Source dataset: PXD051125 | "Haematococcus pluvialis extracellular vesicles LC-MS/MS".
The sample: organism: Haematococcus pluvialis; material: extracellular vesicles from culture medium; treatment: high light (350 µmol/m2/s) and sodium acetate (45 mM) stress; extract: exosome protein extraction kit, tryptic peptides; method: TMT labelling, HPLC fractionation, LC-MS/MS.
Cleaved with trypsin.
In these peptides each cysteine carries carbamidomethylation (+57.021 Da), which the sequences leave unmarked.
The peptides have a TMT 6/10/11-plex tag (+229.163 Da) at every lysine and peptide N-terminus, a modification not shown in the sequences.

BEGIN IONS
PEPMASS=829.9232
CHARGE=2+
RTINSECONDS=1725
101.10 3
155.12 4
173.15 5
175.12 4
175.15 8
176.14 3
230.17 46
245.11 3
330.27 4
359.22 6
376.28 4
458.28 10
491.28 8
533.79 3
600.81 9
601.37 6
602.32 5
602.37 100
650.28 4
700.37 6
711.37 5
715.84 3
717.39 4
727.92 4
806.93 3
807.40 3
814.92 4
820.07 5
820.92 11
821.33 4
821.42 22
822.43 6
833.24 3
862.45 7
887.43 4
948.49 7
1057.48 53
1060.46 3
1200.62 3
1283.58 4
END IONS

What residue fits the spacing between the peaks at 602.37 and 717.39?
Observed difference: 115.02. Matching residue: aspartate (D). Residue mass: 115.03.

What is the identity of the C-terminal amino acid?
Lysine (K).

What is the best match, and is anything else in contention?
FNGYSSGDPEK - 0.98

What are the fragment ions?
whole tag = 230.17, y1 = 376.28, b2 = 491.28, y3 = 602.37, y4-NH3 = 700.37, b4 = 711.37, y4 = 717.39, precursor-H2O²⁺ = 820.92, precursor-NH3²⁺ = 821.42, y7 = 948.49, b8 = 1057.48, b10 = 1283.58

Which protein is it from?
Glutathione S-transferase 3, mitochondrial (HaLaN_03640, A0A699YKY4, Haematococcus lacustris), residues 156 to 166; it is shared, with other genes numbering 1.

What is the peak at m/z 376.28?
m/z 376.28 is assigned as y1, that is, the last residue (K), charge 1+.

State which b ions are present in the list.
b2, b4, b8 and b10.

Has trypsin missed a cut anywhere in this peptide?
None present.